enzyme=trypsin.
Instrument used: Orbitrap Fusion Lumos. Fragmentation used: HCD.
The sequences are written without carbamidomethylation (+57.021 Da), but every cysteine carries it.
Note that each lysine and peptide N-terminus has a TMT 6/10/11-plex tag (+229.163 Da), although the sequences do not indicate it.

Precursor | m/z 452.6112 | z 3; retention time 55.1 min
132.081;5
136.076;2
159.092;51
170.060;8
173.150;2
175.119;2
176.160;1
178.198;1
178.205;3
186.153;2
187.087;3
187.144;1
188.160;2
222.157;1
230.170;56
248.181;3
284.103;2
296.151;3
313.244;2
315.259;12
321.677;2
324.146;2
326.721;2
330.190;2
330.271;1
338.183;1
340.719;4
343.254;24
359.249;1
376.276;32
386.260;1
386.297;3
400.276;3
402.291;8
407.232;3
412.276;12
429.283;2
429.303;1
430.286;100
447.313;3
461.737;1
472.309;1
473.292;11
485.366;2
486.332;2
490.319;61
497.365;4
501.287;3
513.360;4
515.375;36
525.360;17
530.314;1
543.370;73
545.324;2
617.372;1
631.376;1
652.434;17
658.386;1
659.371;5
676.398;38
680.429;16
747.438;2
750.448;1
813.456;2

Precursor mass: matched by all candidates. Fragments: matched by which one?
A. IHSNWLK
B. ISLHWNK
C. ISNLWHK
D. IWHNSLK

B. Per candidate, the matched b and y ions number 2 for A, 10 for B, 3 for C and 2 for D.

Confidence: firm, 99%
Fragment annotation: b_2 at 430.286, b_3 at 543.370, y_2 at 490.319, tag ion at 230.170, Imm-W at 159.092, y_3 at 676.398, a_3 at 515.375, y_1 at 376.276, b_1 at 343.254, b_3-H2O at 525.360, a_4 at 652.434, b_4 at 680.429, a_1 at 315.259, b_2-H2O at 412.276, y_2-NH3 at 473.292, a_2 at 402.291, y_3-NH3 at 659.371, b_4++ at 340.719, HW-CO internal at 296.151, y_4++ at 407.232, HW internal at 324.146, y_4 at 813.456, y_3-NH3++ at 330.190, SLH internal at 338.183, y_2-H2O at 472.309, y_3-H2O at 658.386, y_1-NH3 at 359.249